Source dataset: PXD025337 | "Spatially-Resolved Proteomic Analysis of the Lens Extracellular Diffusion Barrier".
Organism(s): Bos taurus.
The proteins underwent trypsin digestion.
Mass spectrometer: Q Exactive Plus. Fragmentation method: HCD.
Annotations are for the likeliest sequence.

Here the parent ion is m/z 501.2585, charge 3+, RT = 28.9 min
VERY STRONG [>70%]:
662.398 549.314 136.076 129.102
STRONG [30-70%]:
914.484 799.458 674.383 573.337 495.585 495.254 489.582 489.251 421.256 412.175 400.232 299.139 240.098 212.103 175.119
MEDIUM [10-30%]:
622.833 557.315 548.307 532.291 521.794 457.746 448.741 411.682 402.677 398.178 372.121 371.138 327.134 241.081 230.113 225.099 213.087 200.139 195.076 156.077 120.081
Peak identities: 549.314 is y4 | 662.398 is y5 | 495.585 is parent-NH3^3 | 400.232 is y6^2 | 175.119 is y1 | 421.256 is y3 | 914.484 is y7 | 495.254 is parent-H2O^3 | 412.175 is b7-NH3^2 | 799.458 is y6 | 240.098 is b2-H2O | 457.746 is y7^2 | 372.121 is b3-NH3 | 120.081 is immonium F | 230.113 is a2 | 521.794 is y8^2 | 241.081 is b2-NH3 | 532.291 is y4-NH3 | 557.315 is y9^2 | 200.139 is int. AK | 622.833 is y10^2 | 411.682 is b7-H2O^2 | 371.138 is b3-H2O
Interpretation: QEMAKN[+0.9840]HLQFVR, 99%
Elemental formula: C65H104N20O19S
Calculated mass: 1500.7507 Da
Error: +2.0 ppm
Source protein: Lengsin (LGSN, F1MZE0)
Position in protein: 143-154
Observed mass: 1500.754 Da